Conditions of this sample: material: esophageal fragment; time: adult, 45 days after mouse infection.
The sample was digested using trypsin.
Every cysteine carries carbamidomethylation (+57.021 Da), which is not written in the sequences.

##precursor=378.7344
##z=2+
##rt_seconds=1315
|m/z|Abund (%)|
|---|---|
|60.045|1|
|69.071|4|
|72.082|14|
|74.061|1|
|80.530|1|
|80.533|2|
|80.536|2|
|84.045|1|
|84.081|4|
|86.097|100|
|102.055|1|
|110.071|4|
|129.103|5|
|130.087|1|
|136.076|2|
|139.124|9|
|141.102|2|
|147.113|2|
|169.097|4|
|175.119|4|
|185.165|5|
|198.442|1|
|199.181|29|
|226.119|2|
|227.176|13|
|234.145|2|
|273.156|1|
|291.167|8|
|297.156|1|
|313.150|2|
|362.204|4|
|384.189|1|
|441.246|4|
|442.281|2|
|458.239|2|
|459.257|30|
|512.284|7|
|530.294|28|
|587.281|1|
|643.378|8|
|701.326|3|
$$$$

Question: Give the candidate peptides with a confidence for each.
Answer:
* ILAPAGSK [99%]

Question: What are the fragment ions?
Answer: 60.045: immonium S, 84.081: immonium K-NH3, 86.097: immonium L/I, 129.103: y1-H2O, 130.087: y1-NH3, 141.102: int(AP-CO), 147.113: y1, 169.097: int(AP), 199.181: a2, 226.119: int(PAG), 227.176: b2, 234.145: y2, 273.156: y3-H2O, 291.167: y3, 297.156: int(APAG), 313.150: int(PAGS), 362.204: y4, 441.246: y5-H2O, 459.257: y5, 512.284: y6-H2O, 530.294: y6, 643.378: y7

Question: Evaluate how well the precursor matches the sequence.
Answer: Against the calculated m/z of 378.7343, the error is +0.1 ppm.

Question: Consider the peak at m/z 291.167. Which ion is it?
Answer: At m/z 291.167 the ion is y3, which denotes the last 3 residues (GSK), charge 1+.

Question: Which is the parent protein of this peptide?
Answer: Acetyltransferase component of pyruvate dehydrogenase complex (A0A5K4EZ50), residues 122 to 129 (not unique: other genes encoding it, 1).